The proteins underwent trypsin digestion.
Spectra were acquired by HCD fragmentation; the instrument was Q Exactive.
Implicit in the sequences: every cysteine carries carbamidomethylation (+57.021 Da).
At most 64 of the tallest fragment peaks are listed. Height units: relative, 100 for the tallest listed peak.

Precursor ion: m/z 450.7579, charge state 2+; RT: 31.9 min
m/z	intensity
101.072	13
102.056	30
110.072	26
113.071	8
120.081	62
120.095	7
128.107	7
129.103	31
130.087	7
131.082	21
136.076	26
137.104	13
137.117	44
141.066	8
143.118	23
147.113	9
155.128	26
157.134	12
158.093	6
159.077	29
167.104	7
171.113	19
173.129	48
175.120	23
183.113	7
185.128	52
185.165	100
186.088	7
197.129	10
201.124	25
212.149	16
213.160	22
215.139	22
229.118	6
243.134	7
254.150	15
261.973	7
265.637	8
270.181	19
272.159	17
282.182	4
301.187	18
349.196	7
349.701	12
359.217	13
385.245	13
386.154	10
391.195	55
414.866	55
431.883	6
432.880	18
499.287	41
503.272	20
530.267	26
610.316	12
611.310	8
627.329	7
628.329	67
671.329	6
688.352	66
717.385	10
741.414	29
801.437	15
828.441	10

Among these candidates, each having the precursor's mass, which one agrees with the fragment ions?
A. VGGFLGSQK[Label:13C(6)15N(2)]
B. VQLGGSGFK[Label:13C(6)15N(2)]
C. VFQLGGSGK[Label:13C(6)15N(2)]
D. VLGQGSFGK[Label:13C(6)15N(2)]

Best fit: D

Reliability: very high, 99%
Interpreted peaks: 101.072 Q immonium; 120.081 F immonium; 137.117 y1-H2O; 155.128 y1; 185.165 a2; 212.149 y2; 213.160 b2; 243.134 y5-H2O 2+; 270.181 b3; 359.217 y3; 503.272 y5; 671.329 y7-NH3; 688.352 y7; 801.437 y8